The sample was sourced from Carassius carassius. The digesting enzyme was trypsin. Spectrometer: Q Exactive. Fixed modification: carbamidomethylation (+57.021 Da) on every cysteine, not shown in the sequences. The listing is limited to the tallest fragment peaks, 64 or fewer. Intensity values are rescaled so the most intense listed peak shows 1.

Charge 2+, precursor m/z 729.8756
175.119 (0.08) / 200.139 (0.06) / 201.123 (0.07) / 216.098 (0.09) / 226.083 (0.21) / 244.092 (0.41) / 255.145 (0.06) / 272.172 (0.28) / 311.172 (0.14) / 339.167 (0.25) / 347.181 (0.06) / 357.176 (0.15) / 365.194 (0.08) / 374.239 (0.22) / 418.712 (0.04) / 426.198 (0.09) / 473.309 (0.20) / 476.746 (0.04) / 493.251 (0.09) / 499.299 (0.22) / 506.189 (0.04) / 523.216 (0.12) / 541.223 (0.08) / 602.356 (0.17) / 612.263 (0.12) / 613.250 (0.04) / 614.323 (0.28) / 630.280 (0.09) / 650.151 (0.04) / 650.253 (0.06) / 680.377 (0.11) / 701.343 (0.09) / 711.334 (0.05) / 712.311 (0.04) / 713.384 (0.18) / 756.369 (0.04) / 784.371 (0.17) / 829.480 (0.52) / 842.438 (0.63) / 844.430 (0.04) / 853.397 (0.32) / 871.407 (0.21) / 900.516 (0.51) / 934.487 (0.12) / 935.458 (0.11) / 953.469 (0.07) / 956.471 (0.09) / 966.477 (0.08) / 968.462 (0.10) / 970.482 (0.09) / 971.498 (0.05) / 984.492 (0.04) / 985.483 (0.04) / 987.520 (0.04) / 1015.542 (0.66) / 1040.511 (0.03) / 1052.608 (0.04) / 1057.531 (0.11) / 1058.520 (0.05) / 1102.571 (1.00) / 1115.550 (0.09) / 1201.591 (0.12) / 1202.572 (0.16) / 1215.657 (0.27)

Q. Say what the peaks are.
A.
mz,ion
374.239,y3 +NIK
473.309,y4 +V
602.356,y5 +E
829.480,y7 +VQ
900.516,y8 +A
1015.542,y9 +D
1102.571,y10 +S
1215.657,y11 +L
244.092,b2 +EN
357.176,b3 +L
630.280,b6 +SDA
713.384,y6-NH3
226.083,b2-H2O
339.167,b3-H2O
426.198,b4-H2O
541.223,b5-H2O
612.263,b6-H2O
613.250,b6-NH3
711.334,b7-H2O
712.311,b7-NH3
216.098,a2
201.123,internal LS

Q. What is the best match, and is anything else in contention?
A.
1. ENLSDAVQEVNIK, 99%
Probable co-eluting peptide: NLHQSGFSLSGSQIDDNIPR/3 at m/z 729.03, with y1 175.119, y2 272.172, b3 365.194, b4 493.251, y4 499.299, y5 614.323, b7 784.371, y7 842.438, b8 871.407, b9 984.492, y9 1057.531